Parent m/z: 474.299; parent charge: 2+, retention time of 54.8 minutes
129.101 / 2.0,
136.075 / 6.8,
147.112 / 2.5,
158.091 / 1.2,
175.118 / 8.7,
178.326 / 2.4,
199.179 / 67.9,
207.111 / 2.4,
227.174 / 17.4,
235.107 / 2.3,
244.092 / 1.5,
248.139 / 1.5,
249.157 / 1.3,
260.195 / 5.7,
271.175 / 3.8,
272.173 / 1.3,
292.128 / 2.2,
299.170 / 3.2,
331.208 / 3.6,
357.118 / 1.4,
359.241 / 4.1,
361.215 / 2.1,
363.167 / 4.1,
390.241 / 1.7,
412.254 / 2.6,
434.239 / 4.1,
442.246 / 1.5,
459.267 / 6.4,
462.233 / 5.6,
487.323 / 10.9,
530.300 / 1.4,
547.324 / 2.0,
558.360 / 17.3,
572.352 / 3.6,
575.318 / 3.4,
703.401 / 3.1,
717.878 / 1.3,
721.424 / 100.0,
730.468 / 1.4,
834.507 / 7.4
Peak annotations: [(147.112, "y1"), (260.195, "y2"), (487.323, "y5"), (558.360, "y6"), (721.424, "y7"), (361.215, "y7^2"), (834.507, "y8"), (227.174, "b2"), (390.241, "b3"), (129.101, "y1-18"), (199.179, "a2"), (207.111, "int YA-28"), (235.107, "int YA"), (292.128, "int YAG"), (299.170, "int AGAV"), (363.167, "int YAGA"), (136.075, "immonium Y")]
Peptide call: LIYAGAVLK
ID confidence: almost certain, 99%
Modifications: none | Elemental formula: C46H78N10O11 | Theoretical neutral mass: 946.5852 Da | Intensity explained: 79% | Backbone bonds with an ion: 6 of 8 | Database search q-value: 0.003 | Order not fixed by the main ion series: G5-V7

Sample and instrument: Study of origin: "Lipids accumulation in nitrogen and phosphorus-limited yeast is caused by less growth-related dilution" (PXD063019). The study's record names Yarrowia lipolytica and Rhodotorula toruloides. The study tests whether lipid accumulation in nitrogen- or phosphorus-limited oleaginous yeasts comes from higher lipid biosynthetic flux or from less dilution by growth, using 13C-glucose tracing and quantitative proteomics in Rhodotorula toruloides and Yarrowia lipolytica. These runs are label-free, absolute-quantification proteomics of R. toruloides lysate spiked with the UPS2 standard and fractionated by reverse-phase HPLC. Experimental condition: strain: IFO0880; material: cells; method: label-free data-dependent acquisition, Orbitrap Fusion Lumos. Cleaved with trypsin. Fragment ions were generated by HCD.